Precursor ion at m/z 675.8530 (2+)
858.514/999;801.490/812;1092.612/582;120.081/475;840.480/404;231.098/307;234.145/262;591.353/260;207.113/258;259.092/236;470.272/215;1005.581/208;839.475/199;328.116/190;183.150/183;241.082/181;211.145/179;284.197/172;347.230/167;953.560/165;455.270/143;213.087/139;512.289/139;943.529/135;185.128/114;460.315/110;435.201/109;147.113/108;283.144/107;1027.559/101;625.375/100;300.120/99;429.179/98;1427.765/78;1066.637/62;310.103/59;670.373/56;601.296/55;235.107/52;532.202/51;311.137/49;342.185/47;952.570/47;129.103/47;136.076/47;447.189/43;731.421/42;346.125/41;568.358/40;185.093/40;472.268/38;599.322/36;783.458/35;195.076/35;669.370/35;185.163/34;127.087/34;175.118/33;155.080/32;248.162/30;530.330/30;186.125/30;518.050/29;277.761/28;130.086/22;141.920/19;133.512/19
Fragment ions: {"858.514": "y8", "801.490": "y7", "1092.612": "y10", "120.081": "Imm-F", "231.098": "a2", "234.145": "y2", "591.353": "y5", "207.113": "int SF-CO", "259.092": "b2", "1005.581": "y9", "328.116": "b3-H2O", "183.150": "int PI-CO", "241.082": "b2-H2O", "211.145": "int PI", "347.230": "y3", "455.270": "int PIMI", "460.315": "y4", "147.113": "y1", "235.107": "int SF", "532.202": "b5-H2O", "342.185": "int PIM", "129.103": "y1-H2O", "346.125": "b3", "127.087": "int GP-CO", "155.080": "int GP", "130.086": "y1-NH3"}
First choice: EESFGPIMIISK (0.99)
Chemical formula: C61H99N13O19S | Explained intensity: 64% | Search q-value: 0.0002 | Precursor neutral mass: 1349.691 Da | Residues whose order the peaks leave open: P6-I7

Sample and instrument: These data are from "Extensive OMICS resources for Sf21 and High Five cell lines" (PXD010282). The study covers Spodoptera frugiperda and Trichoplusia ni. The sample: strain: High Five; material: cells; extract: tryptic peptides, high pH reversed-phase prefractionated; method: MaxQuant Andromeda peak list, HCD FTMS. The protease used was trypsin. Processing: isotope clusters collapsed and converted to charge 1; other peaks left as measured.